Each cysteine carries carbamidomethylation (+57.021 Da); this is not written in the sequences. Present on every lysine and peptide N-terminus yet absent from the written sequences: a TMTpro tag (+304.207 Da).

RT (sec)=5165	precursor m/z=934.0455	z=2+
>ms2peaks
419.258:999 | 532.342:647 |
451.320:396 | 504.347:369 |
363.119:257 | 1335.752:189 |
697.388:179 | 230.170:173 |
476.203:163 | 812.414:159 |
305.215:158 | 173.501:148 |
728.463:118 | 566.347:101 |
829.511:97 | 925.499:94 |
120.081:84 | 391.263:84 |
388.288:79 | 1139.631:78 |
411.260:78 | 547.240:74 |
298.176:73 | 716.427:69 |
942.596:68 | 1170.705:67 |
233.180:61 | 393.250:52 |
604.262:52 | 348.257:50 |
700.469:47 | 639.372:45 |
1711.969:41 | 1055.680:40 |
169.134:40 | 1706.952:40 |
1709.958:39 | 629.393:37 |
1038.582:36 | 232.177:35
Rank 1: NIPVTLIDMDK - 99%
PTMs: only the fixed ones
Molecular formula: C71[13C]14H145N15[15N]4O24S
Calculated mass: 1866.0782 Da
Error: -0.9 ppm
Bond coverage: 10 of 10
Protein match: Ganglioside-induced differentiation-associated-protein 2 (Gdap2, Q66H63)
Location: 359-369
Measured neutral mass: 1866.076 Da
Annotation: 451.320 = y1 | 566.347 = y2 | 697.388 = y3 | 812.414 = y4 | 925.499 = y5 | 1038.582 = y6 | 1139.631 = y7 | 1335.752 = y9 | 419.258 = b1 | 532.342 = b2 | 629.393 = b3 | 728.463 = b4 | 829.511 = b5 | 942.596 = b6 | 1055.680 = b7 | 1170.705 = b8 | 391.263 = a1 | 504.347 = a2 | 700.469 = a4 | 298.176 = int. PVT | 411.260 = int. IPVT | 639.372 = int. PVTLID | 305.215 = cleaved tag

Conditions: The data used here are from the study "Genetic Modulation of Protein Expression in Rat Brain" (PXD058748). The specimen is from Rattus norvegicus. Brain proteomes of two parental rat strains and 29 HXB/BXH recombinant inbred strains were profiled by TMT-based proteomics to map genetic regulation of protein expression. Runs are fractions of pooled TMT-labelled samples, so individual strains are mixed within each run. Sample details: material: whole brain. Digestion: trypsin. The fragmentation method was HCD, and the measurements were made on Orbitrap Fusion.